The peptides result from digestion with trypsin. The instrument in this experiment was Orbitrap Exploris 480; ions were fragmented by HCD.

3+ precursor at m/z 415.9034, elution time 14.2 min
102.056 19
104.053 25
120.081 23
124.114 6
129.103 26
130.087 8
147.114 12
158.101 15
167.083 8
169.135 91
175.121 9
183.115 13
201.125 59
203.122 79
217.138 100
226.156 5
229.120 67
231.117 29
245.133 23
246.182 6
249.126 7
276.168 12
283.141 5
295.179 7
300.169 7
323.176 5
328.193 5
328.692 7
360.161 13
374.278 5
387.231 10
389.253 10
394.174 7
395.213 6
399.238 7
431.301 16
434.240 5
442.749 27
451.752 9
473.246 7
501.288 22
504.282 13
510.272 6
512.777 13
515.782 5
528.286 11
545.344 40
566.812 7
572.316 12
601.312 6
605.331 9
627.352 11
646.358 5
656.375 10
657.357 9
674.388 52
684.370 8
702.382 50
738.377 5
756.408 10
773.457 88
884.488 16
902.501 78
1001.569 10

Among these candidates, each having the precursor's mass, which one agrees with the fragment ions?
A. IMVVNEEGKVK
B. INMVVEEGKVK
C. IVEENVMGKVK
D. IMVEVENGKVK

Answer: D

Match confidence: 99%
Annotated peaks:
y1 +K 147.114
y2 +V 246.182
y3 +K 374.278
y4 +G 431.301
y5 +N 545.344
y6 +E 674.388
y7 +V 773.457
y7 2+ 387.231
y8 +E 902.501
y8 2+ 451.752
y9 +V 1001.569
y9 2+ 501.288
y10 2+ +M 566.812
b2 +IM 245.133
b4 +VE 473.246
b5 +V 572.316
y1-H2O 129.103
y1-NH3 130.087
y6-H2O 656.375
y6-NH3 657.357
y6-H2O 2+ 328.692
y8-H2O 884.488
y8-H2O 2+ 442.749
a2 217.138
int. VE-CO 201.125
int. MV-CO 203.122
int. VE 229.120
int. MV 231.117
int. NGK 300.169
int. MVE 360.161
int. NGKV 399.238
imm E 102.056
imm M 104.053